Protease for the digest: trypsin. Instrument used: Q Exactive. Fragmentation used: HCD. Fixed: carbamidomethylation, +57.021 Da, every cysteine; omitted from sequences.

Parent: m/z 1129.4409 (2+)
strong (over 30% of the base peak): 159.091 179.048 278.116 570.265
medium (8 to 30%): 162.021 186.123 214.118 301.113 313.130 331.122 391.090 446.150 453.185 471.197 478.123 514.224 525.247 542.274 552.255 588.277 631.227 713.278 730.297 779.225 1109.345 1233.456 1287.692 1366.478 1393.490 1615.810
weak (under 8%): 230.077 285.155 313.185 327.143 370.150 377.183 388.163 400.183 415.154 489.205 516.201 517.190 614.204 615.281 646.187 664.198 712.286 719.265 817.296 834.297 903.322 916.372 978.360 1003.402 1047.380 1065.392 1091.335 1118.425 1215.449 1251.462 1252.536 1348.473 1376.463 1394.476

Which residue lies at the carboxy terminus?
Cysteine [C].

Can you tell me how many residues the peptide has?
It has 20 residues.

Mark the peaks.
y1 at 179.05, y2 at 278.12, y3 at 377.18, b4 at 388.16, b5 at 489.21, b6 at 588.28, b9 at 978.36, b10 at 1065.39, b11 at 1251.46, b12 at 1366.48, b3-H2O at 313.13, b4-H2O at 370.15, b5-H2O at 471.20, b6-H2O at 570.27, b7-H2O at 730.30, b10-H2O at 1047.38, b11-H2O at 1233.46, b12-H2O at 1348.47, internal NV-CO at 186.12, internal NV at 214.12, internal ND at 230.08, internal ANV at 285.16, internal NDA at 301.11, internal NVV at 313.19, internal DTN at 331.12, internal CDD at 391.09, internal DANV at 400.18, internal NDAN at 415.15, internal DTND at 446.15, internal CDDS at 478.12, W immonium at 159.09

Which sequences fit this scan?
GSWGTVCDDSWDTNDANVVC 0.99

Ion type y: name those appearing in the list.
y1, y2 and y3.